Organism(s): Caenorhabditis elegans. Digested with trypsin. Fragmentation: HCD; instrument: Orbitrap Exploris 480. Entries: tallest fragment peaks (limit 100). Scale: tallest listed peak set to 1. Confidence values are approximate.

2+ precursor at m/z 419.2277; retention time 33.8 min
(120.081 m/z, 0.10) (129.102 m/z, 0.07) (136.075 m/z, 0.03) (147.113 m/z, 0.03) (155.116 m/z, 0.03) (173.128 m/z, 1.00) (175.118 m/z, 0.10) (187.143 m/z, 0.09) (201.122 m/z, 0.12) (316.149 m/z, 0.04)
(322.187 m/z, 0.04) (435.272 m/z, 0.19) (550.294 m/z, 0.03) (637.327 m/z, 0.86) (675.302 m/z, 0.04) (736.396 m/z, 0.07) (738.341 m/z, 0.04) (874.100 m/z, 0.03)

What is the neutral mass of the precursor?
From (m/z − 1.00728) × 2 we get 836.441 Da.

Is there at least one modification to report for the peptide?
No, nothing to report.

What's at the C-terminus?
R, that is, arginine.

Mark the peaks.
175.12 y1+ +R
322.19 y2+ +F
435.27 y3+ +L
550.29 y4+ +D
637.33 y5+ +S
736.40 y6+ +V
201.12 b2+ +TV
173.13 a2+
316.15 internal SDL
120.08 Imm-F

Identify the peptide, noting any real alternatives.
TVSDLFR
Probability correct: 0.99

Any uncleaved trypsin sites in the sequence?
Missed cleavages: none.